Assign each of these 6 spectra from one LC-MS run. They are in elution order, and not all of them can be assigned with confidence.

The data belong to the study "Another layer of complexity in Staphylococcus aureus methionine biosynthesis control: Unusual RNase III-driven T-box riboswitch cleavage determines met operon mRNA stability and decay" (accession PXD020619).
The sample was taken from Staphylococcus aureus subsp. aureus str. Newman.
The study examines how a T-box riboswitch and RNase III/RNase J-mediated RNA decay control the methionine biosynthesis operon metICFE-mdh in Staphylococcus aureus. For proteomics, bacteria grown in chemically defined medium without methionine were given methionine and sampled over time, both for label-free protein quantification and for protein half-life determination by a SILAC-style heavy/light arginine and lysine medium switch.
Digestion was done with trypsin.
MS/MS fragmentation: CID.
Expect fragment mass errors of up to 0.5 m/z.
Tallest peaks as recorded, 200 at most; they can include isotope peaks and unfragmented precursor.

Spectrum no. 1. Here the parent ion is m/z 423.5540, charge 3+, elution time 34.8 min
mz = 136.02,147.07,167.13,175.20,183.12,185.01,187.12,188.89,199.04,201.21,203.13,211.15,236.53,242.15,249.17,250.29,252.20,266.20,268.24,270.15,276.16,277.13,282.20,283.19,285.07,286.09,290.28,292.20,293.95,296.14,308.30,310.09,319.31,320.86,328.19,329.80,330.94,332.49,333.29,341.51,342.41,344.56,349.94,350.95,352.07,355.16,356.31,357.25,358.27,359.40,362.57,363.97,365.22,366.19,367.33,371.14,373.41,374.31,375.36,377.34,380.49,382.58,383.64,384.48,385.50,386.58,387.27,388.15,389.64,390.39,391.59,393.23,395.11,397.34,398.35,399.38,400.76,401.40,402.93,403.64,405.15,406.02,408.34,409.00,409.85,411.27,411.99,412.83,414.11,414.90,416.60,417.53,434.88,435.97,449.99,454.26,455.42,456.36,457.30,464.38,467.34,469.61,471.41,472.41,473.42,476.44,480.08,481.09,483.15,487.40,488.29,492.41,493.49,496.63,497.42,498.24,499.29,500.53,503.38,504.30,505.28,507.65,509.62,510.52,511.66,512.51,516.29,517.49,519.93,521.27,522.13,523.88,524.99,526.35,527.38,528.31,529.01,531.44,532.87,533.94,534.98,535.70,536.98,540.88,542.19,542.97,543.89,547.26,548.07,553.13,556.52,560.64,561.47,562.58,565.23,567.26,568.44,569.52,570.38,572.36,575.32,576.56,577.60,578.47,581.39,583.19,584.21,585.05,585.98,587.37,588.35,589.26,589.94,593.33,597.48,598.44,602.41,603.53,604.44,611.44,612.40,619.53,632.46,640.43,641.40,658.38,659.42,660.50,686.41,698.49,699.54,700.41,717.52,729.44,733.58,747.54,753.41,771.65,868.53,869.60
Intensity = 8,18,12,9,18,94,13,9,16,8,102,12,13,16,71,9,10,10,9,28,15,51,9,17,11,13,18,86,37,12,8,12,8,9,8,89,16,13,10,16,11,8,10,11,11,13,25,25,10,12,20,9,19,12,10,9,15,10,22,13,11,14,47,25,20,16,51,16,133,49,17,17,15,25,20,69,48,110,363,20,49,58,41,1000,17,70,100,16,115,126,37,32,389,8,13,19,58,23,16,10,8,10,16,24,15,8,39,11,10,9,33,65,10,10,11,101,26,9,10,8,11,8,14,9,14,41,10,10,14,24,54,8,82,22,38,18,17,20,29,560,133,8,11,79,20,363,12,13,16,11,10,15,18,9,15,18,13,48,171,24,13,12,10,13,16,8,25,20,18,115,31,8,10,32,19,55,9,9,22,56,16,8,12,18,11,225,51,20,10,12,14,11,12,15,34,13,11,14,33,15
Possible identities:
1) ADVDNALNAVTR[+10.0083] (confidence 25%)
2) other (confidence 75%)
Marked peaks:
185.01	y1
401.40	b4
434.88	y8^2
498.24	b5-17
499.29	b5-17 M+1
533.94	b11-18^2
542.97	b11^2
570.38	y5
868.53	y8
869.60	y8 M+1

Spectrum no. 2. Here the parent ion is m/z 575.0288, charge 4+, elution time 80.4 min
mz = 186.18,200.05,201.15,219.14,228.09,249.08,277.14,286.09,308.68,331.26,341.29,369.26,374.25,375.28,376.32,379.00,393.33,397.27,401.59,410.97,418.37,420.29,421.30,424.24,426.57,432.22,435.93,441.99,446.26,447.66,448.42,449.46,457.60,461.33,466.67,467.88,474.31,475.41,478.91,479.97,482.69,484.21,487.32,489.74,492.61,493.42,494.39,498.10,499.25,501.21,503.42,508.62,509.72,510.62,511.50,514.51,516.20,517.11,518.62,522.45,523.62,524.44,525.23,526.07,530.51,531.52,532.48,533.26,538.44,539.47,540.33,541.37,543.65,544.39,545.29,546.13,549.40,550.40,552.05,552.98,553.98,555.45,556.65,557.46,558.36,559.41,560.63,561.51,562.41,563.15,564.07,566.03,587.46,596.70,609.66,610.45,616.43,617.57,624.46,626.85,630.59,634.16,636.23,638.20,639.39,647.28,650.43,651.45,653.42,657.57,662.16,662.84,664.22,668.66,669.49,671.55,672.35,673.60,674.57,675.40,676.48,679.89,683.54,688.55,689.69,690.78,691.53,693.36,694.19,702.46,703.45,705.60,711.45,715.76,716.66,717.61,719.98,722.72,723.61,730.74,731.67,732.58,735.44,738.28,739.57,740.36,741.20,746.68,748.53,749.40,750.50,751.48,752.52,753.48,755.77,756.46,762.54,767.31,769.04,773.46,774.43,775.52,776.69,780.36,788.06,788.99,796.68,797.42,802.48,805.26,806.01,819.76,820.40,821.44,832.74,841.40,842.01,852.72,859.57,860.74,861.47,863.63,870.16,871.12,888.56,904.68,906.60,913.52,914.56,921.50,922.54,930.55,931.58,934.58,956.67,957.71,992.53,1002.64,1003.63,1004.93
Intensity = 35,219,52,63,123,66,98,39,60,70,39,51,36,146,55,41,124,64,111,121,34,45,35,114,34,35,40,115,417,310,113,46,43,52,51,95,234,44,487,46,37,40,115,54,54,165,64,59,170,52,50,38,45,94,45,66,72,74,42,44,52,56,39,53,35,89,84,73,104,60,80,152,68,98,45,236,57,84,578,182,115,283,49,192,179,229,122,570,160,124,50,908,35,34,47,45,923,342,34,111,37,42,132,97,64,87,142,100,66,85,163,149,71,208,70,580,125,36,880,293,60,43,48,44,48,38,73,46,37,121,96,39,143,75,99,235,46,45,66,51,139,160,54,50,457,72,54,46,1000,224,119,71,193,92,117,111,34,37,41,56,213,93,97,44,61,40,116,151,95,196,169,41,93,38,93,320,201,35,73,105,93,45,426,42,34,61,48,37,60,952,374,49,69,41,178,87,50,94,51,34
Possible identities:
1) FENKDAN[+0.9840]GQQHAPGWGLDALK (confidence 75%)
2) FEN[+0.9840]KDANGQQHAPGWGLDALK (confidence 10%)
Protein's organism: Staphylococcus aureus
Marked peaks (top candidate):
277.14	b2
331.26	y3
410.97	b7^2
446.26	y4
478.91	y9^2
559.41	y5
561.51	b15^3
616.43	y6
617.57	y6 M+1
671.55	b12^2
674.57	y19^3
739.57	y14^2
748.53	b14^2
802.48	y7
820.40	b7
821.44	b7 M+1
832.74	y16^2 or b15-18^2
841.40	b15^2
870.16	b16^2
956.67	y9
957.71	y9 M+1

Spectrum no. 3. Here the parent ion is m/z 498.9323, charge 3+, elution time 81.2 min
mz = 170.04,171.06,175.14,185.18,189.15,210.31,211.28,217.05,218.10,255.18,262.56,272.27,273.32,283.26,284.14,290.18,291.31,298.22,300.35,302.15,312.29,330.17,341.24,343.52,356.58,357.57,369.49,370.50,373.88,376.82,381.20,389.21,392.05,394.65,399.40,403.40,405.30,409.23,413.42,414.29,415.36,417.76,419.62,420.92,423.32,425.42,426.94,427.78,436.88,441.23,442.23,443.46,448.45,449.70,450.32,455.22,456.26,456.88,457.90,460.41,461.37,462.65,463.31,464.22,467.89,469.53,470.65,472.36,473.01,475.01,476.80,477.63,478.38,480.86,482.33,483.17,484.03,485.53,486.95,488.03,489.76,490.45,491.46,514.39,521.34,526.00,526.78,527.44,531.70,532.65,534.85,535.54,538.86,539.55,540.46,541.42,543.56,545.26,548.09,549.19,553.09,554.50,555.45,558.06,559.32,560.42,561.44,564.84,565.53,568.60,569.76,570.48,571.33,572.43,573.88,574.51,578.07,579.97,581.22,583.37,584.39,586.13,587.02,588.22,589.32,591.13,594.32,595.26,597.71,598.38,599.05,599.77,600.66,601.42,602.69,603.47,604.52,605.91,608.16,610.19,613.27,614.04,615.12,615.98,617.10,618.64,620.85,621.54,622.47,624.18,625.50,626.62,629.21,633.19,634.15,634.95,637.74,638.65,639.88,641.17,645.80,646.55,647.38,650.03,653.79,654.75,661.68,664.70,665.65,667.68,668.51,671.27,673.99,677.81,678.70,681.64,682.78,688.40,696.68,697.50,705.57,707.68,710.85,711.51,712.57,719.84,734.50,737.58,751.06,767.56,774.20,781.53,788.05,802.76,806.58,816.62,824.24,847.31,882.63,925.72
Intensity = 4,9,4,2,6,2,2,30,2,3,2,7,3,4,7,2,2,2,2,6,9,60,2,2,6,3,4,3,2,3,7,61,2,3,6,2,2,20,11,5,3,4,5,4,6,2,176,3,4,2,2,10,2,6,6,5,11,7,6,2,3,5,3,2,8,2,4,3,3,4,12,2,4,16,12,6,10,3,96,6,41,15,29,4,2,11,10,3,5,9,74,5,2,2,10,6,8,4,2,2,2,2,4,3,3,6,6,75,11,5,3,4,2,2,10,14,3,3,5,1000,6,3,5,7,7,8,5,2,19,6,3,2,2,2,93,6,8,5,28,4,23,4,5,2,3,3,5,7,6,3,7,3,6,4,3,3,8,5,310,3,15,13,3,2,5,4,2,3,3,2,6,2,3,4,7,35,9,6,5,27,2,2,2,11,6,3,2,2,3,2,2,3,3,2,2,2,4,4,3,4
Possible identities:
1) TDLPSFR[+10.0083]PGDTLR[+10.0083] (confidence 90%)
Protein's organism: Staphylococcus aureus
Residues the ladder does not order: S5-R13
Marked peaks:
217.05	b2
330.17	b3
389.21	y10^3
426.94	y11^3 or b4
534.85	y9^2
583.37	y10^2
639.88	y11^2
697.50	y12^2

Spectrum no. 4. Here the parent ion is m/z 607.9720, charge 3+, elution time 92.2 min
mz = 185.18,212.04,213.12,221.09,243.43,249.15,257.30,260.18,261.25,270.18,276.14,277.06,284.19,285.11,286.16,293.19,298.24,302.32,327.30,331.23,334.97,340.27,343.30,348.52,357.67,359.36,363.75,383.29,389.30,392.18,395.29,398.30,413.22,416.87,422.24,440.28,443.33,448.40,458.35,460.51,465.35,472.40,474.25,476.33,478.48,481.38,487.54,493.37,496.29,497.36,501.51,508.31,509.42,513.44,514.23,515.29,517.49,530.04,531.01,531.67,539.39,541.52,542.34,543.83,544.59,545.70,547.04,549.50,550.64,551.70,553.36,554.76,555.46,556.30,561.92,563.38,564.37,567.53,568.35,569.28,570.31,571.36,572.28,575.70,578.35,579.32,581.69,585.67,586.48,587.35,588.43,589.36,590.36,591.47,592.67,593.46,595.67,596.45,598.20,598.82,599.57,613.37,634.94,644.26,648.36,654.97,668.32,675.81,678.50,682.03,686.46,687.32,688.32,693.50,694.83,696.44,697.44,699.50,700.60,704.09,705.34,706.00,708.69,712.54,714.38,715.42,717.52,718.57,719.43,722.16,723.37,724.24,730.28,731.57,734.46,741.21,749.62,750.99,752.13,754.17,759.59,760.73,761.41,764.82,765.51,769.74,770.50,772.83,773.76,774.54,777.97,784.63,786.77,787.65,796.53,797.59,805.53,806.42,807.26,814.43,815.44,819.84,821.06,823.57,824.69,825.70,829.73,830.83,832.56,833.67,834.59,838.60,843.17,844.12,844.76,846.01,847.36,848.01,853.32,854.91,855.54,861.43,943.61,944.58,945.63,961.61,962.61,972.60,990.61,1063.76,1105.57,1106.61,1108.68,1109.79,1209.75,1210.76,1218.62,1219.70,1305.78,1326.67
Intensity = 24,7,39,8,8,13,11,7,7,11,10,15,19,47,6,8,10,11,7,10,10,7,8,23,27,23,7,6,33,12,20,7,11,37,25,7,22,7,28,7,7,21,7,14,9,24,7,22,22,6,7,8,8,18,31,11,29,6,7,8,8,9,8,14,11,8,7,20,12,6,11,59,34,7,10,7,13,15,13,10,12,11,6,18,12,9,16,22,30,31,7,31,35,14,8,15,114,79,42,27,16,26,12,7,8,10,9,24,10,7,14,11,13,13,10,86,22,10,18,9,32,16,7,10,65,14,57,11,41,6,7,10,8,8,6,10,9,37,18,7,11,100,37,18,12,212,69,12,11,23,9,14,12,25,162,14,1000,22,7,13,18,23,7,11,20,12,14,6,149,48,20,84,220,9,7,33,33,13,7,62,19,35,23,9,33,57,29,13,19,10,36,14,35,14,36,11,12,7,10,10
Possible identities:
1) EGDVIEAFEMVEIK[+57.0215]R (confidence 30%)
2) EGDVIEAFEMVE[+57.0215]IKR (confidence 30%)
3) EGDVIEAFEM[+57.0215]VEIKR (confidence 15%)
4) other (confidence 25%)
Marked peaks (top candidate):
481.38	y7^2
514.23	b5
515.29	b5 M+1
590.36	y9^2
696.44	b7-18
697.44	b7-18 M+1
714.38	b7
715.42	b7 M+1
760.73	y12^2
832.56	y6
833.67	y6 M+1
861.43	b8
961.61	y7
962.61	y7 M+1
1108.68	y8
1109.79	y8 M+1

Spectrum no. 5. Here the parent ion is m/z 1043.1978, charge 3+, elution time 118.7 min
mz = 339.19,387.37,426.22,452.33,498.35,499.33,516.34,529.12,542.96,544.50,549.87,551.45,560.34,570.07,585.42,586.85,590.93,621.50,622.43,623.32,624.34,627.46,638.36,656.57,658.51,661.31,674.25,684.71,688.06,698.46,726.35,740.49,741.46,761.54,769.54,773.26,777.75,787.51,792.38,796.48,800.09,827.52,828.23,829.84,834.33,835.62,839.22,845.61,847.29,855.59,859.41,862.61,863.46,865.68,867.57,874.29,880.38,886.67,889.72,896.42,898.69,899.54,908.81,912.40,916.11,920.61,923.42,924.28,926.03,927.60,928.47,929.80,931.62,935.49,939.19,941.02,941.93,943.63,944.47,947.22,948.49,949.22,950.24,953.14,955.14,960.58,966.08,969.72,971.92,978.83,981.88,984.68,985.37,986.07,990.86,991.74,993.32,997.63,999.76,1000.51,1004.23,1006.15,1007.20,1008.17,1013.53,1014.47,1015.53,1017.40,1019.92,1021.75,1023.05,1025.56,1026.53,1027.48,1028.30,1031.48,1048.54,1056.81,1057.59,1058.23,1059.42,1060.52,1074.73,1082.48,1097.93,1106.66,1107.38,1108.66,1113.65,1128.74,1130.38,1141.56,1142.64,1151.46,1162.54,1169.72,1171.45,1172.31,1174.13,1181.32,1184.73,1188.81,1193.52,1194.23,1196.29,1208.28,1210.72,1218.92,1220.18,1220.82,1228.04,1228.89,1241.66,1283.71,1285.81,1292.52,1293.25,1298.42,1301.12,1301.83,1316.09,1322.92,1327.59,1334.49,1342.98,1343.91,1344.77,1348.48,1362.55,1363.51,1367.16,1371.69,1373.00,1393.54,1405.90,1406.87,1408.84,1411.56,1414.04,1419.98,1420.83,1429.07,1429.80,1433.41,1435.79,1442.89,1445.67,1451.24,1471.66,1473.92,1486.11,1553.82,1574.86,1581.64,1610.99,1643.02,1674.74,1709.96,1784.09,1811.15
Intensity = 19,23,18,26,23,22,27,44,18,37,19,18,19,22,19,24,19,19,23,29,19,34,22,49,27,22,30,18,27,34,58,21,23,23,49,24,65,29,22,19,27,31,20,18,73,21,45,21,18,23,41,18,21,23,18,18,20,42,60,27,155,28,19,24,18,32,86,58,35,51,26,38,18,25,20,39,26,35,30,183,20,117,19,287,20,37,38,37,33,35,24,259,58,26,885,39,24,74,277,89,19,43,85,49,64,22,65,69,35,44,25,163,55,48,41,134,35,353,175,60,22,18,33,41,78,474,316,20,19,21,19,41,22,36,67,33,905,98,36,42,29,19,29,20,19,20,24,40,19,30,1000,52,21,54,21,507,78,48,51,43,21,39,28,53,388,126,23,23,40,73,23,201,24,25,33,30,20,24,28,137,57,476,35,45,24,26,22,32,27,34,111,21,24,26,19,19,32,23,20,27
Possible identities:
1) ASLNGTELEVDTTEIQN[+0.9840]AALPNNKVESLR (confidence 35%)
2) ASLNGTELEVDTTEIQ[+0.9840]NAALPNNKVESLR (confidence 15%)
3) ASLN[+0.9840]GTELEVDTTEIQNAALPNNKVESLR (confidence 15%)
4) other (confidence 35%)
Marked peaks (top candidate):
845.61	y7
947.22	y26-18^3 or y26-17^3
949.22	y17^2
953.14	y26^3
984.68	y27-18^3
990.86	y27^3
999.76	y18^2
1056.81	y9
1106.66	y20^2
1169.72	y10
1171.45	y21^2
1228.04	y22^2
1292.52	y23^2
1342.98	y24^2
1371.69	y25^2
1429.07	y26^2

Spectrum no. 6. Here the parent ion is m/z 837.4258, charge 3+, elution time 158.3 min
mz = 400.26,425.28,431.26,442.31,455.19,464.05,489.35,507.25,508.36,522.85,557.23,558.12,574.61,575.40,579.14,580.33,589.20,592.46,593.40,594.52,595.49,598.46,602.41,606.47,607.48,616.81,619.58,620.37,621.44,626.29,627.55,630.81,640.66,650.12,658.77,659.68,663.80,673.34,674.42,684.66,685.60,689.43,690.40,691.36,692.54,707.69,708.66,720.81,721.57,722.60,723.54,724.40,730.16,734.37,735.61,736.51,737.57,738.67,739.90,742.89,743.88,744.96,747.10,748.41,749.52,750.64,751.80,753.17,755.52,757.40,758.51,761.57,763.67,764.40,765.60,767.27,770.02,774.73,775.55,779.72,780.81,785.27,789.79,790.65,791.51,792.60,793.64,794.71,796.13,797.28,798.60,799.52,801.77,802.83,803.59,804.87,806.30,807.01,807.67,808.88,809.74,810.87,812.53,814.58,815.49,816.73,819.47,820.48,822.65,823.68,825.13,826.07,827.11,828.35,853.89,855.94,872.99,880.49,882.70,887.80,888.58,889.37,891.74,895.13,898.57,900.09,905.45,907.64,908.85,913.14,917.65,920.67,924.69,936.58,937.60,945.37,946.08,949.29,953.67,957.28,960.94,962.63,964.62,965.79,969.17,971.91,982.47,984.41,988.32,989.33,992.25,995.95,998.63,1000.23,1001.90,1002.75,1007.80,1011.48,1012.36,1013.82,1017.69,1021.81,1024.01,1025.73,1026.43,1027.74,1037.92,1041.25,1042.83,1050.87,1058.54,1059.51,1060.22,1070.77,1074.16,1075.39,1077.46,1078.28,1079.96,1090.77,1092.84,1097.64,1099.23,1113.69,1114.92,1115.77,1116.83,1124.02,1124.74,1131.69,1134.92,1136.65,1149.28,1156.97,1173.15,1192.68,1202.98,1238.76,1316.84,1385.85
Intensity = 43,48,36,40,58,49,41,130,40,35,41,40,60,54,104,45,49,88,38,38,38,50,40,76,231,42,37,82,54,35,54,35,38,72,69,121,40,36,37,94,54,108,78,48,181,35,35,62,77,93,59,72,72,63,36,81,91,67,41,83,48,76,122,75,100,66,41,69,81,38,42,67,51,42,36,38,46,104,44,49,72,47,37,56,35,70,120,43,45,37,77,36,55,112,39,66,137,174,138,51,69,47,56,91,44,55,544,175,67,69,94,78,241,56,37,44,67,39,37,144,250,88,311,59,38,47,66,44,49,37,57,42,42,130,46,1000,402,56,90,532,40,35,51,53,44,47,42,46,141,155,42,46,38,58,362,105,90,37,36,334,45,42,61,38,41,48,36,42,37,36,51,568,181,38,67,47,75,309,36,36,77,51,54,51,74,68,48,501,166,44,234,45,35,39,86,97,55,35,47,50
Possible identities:
1) QLLELMEGNVEFVASLGSDDKSK isolated at M+1 (confidence 95%)
Protein's organism: Staphylococcus aureus
Residues the ladder does not order: Q1-L2, G8-A14, S15-L16, G17-S18, D19-K23
Marked peaks:
592.46	y5
593.40	y5 M+1
736.51	y7
742.89	b13-18^2
827.11	y16^2
887.80	b16^2
891.74	y17^2
936.58	y9
937.60	y9 M+1
957.28	y18^2
1013.82	y19^2
1078.28	y20^2
1134.92	y21^2
1173.15	b22-18^2